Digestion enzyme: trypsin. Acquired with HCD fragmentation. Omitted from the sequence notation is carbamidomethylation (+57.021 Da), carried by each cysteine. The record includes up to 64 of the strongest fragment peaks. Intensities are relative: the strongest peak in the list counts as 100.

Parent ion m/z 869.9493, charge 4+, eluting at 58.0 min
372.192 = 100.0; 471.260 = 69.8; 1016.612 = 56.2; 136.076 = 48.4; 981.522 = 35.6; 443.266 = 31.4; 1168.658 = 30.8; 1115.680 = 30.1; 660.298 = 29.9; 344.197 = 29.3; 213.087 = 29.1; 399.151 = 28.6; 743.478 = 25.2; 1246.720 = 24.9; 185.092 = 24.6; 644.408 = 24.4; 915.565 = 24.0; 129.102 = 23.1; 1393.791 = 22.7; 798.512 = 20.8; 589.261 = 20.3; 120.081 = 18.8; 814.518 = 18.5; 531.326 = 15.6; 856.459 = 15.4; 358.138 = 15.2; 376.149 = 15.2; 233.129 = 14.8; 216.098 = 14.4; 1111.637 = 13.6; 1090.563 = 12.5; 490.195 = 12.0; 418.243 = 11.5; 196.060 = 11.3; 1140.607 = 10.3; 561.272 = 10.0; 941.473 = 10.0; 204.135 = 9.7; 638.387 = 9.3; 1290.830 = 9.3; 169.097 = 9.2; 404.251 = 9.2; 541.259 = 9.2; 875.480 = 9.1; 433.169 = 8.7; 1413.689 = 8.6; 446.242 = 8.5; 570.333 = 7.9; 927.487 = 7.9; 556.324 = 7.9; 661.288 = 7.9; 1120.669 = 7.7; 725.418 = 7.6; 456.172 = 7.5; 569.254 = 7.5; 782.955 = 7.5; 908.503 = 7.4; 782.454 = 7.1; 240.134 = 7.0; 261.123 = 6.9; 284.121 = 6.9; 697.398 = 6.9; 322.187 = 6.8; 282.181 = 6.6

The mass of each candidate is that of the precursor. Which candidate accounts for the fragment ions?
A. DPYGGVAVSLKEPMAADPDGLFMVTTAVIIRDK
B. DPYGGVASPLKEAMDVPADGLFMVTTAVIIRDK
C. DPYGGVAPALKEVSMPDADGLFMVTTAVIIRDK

Answer: C
Matched b and y ions stand at 19 for A, 19 for B and 22 for C.

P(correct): 99%
Peak annotations: imm F at 120.081, y1-H2O at 129.102, imm Y at 136.076, int AP at 169.097, a2 at 185.092, b2 at 213.087, int PY-CO at 233.129, int APA at 240.134, int PY at 261.123, int PAL at 282.181, b3-H2O at 358.138, b3 at 376.149, int PDAD at 399.151, y3 at 418.243, b4 at 433.169, int PDADG at 456.172, b5 at 490.195, y4 at 531.326, a6 at 561.272, int PDADGL at 569.254, b6 at 589.261, int PALKEV at 638.387, y5 at 644.408, b7 at 660.298, y12^2+ at 697.398, y6 at 743.478, y14^2+ at 782.454, y14^2+ M+1 at 782.955, y7 at 814.518, y16^2+ at 875.480, y8 at 915.565, b10 at 941.473, y18^2+ at 981.522, y9 at 1016.612, y20^2+ at 1090.563, y10 at 1115.680, y11 at 1246.720, y12 at 1393.791